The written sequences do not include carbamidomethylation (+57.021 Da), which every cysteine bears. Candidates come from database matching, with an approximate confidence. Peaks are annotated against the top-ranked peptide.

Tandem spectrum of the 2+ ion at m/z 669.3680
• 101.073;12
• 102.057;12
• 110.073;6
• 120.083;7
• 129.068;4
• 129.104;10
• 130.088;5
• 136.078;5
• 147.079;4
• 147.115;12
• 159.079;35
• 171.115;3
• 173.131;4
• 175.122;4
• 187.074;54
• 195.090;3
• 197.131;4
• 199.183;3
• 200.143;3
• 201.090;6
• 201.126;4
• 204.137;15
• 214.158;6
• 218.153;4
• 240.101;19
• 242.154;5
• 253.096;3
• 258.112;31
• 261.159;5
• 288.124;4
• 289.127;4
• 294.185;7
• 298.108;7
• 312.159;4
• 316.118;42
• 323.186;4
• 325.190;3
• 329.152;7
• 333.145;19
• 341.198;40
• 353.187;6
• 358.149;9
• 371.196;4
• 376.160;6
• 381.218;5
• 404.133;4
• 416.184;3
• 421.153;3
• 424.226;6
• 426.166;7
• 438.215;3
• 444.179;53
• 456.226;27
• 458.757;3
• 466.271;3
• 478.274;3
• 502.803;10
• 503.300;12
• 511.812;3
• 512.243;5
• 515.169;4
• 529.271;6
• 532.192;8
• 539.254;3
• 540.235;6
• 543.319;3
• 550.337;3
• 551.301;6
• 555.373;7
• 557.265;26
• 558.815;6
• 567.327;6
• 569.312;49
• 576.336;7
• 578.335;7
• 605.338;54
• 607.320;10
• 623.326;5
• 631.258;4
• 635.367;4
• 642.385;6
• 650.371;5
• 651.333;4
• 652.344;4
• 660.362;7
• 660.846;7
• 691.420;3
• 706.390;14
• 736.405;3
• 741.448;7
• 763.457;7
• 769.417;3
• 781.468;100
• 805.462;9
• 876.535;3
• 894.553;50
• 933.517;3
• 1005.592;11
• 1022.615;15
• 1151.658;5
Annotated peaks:
- Imm-Q, 101.07
- Imm-E, 102.06
- Imm-H, 110.07
- y1-H2O+, 129.10
- y1-NH3+, 130.09
- y1+, 147.12
- a2+, 159.08
- b2+, 187.07
- internal HG, 195.09
- internal AE, 201.09
- y2+, 204.14
- internal QI-CO, 214.16
- internal EQ-H2O, 240.10
- internal QI, 242.15
- internal DH, 253.10
- internal EQ, 258.11
- a3+, 288.12
- b3-H2O+, 298.11
- b3+, 316.12
- y3-H2O+, 323.19
- internal AEQ, 329.15
- y3+, 341.20
- internal EQI-H2O, 353.19
- internal EQI, 371.20
- a4+, 416.18
- b4-H2O+, 426.17
- y4-H2O+, 438.22
- b4+, 444.18
- y4+, 456.23
- y9-H2O++, 502.80
- y9-NH3++, 503.30
- y9++, 511.81
- a5+, 529.27
- b5-H2O+, 539.25
- b5-NH3+, 540.24
- y5-H2O+, 551.30
- b5+, 557.27
- y10-H2O++, 567.33
- y5+, 569.31
- y10++, 576.34
- y6-H2O+, 650.37
- b6-H2O+, 652.34
- parent-H2O++, 660.36
- parent-NH3++, 660.85
- y7-H2O+, 763.46
- b7+, 769.42
- y7+, 781.47
- y8-H2O+, 876.54
- y8+, 894.55
- y9-NH3+, 1005.59
- y9+, 1022.62
- y10+, 1151.66
Best match: DAEQILVLDHGK
Confidence: very high, 99%
Molecular formula: C58H96N16O20 | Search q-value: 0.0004 | Protein: ABC transporter ATP-binding protein (exp, A0A1D2LNV4) | Location: 550-561 | Protein's organism: Brochothrix thermosphacta | Order not shown by the fragments: D1-A2, L6-V7

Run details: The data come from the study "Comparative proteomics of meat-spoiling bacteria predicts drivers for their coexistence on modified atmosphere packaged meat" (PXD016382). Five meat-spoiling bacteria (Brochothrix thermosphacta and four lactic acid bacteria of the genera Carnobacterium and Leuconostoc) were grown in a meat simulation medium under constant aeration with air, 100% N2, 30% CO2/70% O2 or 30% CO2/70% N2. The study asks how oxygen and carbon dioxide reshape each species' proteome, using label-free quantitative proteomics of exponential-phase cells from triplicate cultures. Conditions of this sample: material: bacterial cells; medium: meat simulation medium; time: exponential growth phase. Protein digestion was performed with trypsin. Measured on Q Exactive HF-X (HCD).